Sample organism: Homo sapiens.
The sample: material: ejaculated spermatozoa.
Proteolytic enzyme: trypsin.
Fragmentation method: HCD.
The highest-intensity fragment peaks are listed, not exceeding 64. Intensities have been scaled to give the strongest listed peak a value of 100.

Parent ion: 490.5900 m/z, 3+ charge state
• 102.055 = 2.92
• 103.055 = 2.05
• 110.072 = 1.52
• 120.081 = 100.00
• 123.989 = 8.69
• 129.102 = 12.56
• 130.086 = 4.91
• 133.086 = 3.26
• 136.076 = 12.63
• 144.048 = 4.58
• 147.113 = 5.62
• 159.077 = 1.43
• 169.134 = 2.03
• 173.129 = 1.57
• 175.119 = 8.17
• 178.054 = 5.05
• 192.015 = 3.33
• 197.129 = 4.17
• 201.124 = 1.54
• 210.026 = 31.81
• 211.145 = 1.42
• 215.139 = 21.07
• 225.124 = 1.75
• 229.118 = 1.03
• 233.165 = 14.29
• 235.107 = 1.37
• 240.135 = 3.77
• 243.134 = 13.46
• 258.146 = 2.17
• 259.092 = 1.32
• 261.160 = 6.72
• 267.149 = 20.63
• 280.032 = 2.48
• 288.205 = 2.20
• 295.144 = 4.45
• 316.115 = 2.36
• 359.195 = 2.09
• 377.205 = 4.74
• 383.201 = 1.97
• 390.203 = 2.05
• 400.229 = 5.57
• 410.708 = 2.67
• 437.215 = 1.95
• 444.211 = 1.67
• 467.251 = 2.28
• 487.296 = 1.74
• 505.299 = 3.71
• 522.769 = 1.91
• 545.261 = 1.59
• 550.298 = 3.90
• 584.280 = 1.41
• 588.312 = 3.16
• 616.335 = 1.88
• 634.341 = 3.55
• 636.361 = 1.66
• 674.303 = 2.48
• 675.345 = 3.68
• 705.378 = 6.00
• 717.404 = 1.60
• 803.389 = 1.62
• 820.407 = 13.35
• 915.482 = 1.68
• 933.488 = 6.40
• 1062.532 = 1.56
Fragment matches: immonium F at 120.08, internal LE-CO at 215.14, a2+ at 267.15, internal FL-CO at 233.17, internal LE at 243.13, y7+ at 820.41, y1-H2O+ at 129.10, internal FL at 261.16, y8+ at 933.49, y6+ at 705.38, y1+ at 147.11, y1-NH3+ at 130.09, y3+ at 377.21, b2+ at 295.14, y4+ at 505.30, y5+ at 634.34, y10++ at 588.31, immonium E at 102.06, y7++ at 410.71, internal N(deam)AE at 316.12, y8++ at 467.25, y2-H2O+ at 258.15, y3-H2O+ at 359.20, internal FLE at 390.20, y9-H2O++ at 522.77, y5-H2O+ at 616.34, internal LE-H2O at 225.12, y8-H2O+ at 915.48, internal N(deam)AEK at 444.21, y7-NH3+ at 803.39, y9+ at 1062.53, internal LN(deam)-CO at 201.12, internal LN(deam) at 229.12
Call: FFLELN(deam)AEKTEK (0.99)
Formula: C68H104N14O22 | Calculated monoisotopic mass: 1468.7450 Da | Mass error: +2.2 ppm | From protein: Nuclear pore membrane glycoprotein 210-like (NUP210L, Q5VU65) | Organism: Homo sapiens | Neutral mass: 1468.748 Da | Order taken from the database: T10-E11